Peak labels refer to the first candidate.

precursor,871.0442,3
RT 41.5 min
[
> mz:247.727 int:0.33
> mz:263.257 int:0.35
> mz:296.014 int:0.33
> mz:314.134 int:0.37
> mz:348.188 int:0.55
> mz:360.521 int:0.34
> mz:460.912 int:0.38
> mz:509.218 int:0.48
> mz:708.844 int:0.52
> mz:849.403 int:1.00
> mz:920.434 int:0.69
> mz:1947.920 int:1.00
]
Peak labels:
y3 +SNK	348.188
y8	849.403
y9 +A	920.434
b3 +SPE	314.134
y10-17^2	509.218
Potential peptides:
* SPENPMNQDTNVSYNASGEDISNK (low, 60%)
* other (low, 40%)
Measured neutral mass: 2610.111 Da

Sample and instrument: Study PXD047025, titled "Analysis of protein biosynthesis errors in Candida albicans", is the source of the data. Species sampled: Candida albicans. Experimental condition: strain: T0; genotype: wild type; material: cells; medium: YPD; time: exponential phase (OD 1.0-1.5). Protein cleavage by trypsin. Mass spectrometer: Q Exactive.